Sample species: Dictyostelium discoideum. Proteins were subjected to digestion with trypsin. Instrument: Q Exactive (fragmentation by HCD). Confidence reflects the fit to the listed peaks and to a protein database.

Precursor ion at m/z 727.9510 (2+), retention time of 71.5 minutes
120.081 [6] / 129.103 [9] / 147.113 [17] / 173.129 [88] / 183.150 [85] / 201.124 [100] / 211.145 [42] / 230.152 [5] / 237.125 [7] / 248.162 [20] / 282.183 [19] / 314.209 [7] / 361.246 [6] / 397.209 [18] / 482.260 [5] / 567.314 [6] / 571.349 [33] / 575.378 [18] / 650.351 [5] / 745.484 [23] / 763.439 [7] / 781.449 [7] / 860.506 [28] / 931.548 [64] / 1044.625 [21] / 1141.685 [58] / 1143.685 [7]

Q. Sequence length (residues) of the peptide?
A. Length: 14 residues.

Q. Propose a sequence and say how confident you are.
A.
- SLLPIADGITLITK	confident, 99%

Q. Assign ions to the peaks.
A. 201.124 b2, 173.129 a2, 183.150 int. LP-CO, 931.548 y9, 1141.685 y11, 211.145 int. LP, 571.349 y11^2, 860.506 y8, 745.484 y7, 1044.625 y10, 248.162 y2, 282.183 int. PIA, 575.378 y5, 397.209 int. PIAD, 147.113 y1, 129.103 y1-H2O, 314.209 b3, 361.246 y3, 567.314 int. PIADGI, 230.152 y2-H2O

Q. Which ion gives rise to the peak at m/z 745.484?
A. m/z: 745.484 | Ion: y7 | Description: the last 7 residues (GITLITK), charge 1+

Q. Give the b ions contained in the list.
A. b2 and b3.

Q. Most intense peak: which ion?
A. m/z 201.124 is identified as b2, representing the first 2 residues (SL), charge 1+.